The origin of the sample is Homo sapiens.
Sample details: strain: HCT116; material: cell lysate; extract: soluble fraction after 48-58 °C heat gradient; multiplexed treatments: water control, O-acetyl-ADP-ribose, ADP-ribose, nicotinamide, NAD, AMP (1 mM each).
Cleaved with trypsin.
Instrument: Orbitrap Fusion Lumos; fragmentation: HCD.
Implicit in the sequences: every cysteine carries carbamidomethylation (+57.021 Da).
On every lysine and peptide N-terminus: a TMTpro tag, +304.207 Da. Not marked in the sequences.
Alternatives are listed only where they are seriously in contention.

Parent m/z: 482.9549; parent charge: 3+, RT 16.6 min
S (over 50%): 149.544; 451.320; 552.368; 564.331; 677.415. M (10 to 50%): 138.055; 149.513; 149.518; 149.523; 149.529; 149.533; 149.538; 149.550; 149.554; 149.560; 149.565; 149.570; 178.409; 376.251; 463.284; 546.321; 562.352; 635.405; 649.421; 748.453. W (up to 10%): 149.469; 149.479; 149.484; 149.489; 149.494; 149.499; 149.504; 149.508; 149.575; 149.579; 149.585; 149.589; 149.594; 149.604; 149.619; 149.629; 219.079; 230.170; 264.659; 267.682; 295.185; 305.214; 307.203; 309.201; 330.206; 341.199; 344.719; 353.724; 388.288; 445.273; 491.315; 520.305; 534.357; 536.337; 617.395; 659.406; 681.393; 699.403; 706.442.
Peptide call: ASTLAM(ox)TK
How sure: very strong
Other candidates: none
Chemical formula: C50[13C]14H113N11[15N]4O19S | Precursor error: +1.4 ppm | Cleavages seen: 7 of 7 | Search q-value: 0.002 | Protein match: Golgin subfamily A member 3 (GOLGA3, Q08378) | Neutral mass: 1445.843 Da
Fragment matches: [(451.320, "y1"), (552.368, "y2"), (699.403, "y3"), (376.251, "b1"), (463.284, "b2"), (564.331, "b3"), (677.415, "b4"), (748.453, "b5"), (534.357, "y2-H2O"), (267.682, "y2-H2O++"), (635.405, "y3-CH4SO"), (681.393, "y3-H2O"), (341.199, "y3-H2O++"), (706.442, "y4-CH4SO"), (445.273, "b2-H2O"), (546.321, "b3-H2O"), (659.406, "b4-H2O"), (536.337, "a3"), (649.421, "a4"), (219.079, "internal AM(ox)"), (305.214, "tag ion")]